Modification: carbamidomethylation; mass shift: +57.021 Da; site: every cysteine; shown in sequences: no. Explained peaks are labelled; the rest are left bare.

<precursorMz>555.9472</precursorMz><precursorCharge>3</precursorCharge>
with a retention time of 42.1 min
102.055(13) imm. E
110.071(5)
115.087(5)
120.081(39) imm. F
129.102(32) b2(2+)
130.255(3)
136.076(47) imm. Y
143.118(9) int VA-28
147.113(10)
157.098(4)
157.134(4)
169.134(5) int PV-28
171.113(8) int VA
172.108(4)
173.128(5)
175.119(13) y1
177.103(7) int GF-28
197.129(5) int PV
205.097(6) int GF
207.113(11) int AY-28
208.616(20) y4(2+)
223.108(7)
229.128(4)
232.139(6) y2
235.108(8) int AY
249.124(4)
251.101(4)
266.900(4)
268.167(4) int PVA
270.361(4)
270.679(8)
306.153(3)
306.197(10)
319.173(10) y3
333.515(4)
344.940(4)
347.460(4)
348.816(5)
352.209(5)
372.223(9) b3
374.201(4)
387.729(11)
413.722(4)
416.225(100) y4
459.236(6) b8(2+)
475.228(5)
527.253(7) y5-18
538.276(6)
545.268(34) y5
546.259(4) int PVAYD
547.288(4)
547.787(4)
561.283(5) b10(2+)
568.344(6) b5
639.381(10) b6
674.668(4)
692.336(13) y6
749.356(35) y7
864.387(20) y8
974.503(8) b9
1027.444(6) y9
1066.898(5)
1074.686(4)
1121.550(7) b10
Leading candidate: KKDPVAYDGFEPSGR (0.99)
Bond coverage: 12 of 14
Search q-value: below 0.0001
From protein: tyrosine--tRNA ligase (AXG93_146s1450, A0A176W7M9)
Neutral mass: 1664.820 Da
Residues whose order the peaks leave open: P4-V5

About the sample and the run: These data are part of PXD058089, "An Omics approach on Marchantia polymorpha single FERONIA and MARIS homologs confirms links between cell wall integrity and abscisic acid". Organism: Marchantia polymorpha. Conditions of this sample: run type: fraction series; material: thallus with rhizoids; pooled conditions: Tak-1, Tak-2, Mpfer-1, Mpmri-1; extract: strong cation exchange fractionation; fraction: SCX fraction 8. Digestion was done with trypsin. Mass spectrometer: Q Exactive Plus. Fragmentation method: HCD.